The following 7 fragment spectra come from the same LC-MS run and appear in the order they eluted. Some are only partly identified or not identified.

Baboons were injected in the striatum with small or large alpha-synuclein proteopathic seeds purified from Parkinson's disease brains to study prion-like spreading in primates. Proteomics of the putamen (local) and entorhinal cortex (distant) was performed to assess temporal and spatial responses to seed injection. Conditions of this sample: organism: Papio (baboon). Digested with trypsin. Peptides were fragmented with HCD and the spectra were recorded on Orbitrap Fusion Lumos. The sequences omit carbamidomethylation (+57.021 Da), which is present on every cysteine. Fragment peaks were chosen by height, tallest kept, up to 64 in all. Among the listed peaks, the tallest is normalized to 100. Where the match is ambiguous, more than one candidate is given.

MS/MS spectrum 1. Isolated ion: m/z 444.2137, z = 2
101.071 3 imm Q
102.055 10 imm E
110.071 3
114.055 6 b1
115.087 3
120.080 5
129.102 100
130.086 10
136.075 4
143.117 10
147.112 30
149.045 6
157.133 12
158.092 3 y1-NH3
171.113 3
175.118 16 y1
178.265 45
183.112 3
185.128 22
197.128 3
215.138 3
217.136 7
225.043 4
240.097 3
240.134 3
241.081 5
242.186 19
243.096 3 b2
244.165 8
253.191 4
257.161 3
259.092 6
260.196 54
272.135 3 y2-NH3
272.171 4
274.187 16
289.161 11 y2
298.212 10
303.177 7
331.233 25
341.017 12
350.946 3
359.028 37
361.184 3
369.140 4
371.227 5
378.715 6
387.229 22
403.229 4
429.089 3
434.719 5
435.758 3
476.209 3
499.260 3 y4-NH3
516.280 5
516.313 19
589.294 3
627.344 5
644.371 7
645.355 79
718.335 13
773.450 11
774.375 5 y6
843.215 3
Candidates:
* (ac)-AEEQVNR: 0.75
Measured neutral mass: 886.413 Da

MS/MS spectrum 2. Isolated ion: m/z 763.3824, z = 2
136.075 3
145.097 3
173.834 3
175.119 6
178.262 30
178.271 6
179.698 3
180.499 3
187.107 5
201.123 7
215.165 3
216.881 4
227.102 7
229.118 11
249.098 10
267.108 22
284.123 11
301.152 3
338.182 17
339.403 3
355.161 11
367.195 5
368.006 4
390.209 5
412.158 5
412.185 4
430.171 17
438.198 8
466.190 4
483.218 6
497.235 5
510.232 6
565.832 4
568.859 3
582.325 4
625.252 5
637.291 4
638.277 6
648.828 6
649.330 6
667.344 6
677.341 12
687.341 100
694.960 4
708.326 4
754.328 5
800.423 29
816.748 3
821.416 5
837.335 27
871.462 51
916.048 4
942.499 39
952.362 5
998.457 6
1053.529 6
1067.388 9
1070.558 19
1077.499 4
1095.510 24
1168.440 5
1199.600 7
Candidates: no peptide assigned
Measured neutral mass: 1524.750 Da

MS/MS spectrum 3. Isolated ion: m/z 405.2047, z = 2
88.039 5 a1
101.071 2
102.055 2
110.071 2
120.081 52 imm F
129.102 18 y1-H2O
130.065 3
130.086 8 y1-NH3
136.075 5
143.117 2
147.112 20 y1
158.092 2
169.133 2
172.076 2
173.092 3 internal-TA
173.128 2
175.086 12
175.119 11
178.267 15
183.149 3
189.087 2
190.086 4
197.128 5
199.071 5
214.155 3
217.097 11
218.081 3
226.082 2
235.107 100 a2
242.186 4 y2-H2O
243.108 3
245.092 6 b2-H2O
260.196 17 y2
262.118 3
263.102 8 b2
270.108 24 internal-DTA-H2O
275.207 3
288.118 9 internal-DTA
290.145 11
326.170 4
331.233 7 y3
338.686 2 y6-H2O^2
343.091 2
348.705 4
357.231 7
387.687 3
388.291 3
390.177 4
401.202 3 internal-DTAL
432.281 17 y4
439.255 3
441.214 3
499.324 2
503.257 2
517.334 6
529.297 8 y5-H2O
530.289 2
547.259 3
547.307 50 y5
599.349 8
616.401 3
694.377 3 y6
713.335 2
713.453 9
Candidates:
* DFDTALK: 0.98
Chemical formula: C36H56N8O13; Intensity explained: 65%; Backbone bonds with an ion: 6 of 6; Measured neutral mass: 808.395 Da
Probably mixed in: FNQLPVELKK (3+), giving 262.118 b2, 275.207 y2, 388.291 y3, 390.177 b3, 503.257 b4, 517.334 y4, 616.401 y5, 713.453 y6

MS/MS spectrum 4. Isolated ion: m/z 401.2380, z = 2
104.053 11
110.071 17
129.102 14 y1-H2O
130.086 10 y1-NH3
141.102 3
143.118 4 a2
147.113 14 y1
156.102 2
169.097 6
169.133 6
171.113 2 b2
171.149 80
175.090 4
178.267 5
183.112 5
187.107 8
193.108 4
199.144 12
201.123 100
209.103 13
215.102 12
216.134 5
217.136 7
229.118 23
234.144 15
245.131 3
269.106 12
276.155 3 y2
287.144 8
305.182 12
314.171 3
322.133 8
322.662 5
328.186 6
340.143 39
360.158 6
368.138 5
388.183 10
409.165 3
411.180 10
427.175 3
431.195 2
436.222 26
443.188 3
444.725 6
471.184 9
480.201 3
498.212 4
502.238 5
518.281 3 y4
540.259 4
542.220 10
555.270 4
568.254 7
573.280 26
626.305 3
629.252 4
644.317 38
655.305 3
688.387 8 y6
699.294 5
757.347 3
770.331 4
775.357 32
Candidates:
* LGLLEEK: 0.80
Measured neutral mass: 800.461 Da
Probably mixed in: VVDLMAHMASK (3+), giving 199.144 b2, 234.144 y2, 305.182 y3, 314.171 b3, 436.222 y4, 573.280 y5, 644.317 y6, 775.357 y7

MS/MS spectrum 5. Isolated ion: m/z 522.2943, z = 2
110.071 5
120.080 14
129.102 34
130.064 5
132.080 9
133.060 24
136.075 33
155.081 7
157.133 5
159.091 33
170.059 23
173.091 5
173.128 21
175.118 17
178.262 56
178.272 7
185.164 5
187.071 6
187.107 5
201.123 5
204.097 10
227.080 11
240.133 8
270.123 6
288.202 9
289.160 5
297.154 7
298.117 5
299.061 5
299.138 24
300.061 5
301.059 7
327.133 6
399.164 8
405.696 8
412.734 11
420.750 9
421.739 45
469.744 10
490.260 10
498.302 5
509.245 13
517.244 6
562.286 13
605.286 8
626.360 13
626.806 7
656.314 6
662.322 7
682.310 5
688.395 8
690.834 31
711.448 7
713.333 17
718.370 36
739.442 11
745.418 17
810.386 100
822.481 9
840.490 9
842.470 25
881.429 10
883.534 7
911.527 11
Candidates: unidentified
Measured neutral mass: 1042.574 Da

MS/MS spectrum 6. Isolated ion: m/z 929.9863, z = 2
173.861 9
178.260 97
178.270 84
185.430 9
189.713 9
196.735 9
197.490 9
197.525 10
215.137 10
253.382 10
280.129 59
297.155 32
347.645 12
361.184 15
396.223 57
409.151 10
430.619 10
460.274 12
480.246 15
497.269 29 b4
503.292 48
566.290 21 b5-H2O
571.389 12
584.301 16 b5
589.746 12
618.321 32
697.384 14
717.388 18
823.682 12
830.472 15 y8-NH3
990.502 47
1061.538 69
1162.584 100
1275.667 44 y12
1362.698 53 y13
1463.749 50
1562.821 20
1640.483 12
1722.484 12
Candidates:
* RWPGSEAEVPPPGPARR: 0.40
* M(ox)LRVTSAWASRSPQPR: 0.10
The fragments do not clearly separate these candidates.
Measured neutral mass: 1857.958 Da

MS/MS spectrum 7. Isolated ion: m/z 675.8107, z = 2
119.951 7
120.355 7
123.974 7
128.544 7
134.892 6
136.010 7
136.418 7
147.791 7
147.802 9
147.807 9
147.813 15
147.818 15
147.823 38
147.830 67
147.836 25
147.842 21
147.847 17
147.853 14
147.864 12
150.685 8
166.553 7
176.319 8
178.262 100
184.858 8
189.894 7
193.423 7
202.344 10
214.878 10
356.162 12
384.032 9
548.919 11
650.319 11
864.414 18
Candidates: no reliable match
Measured neutral mass: 1349.607 Da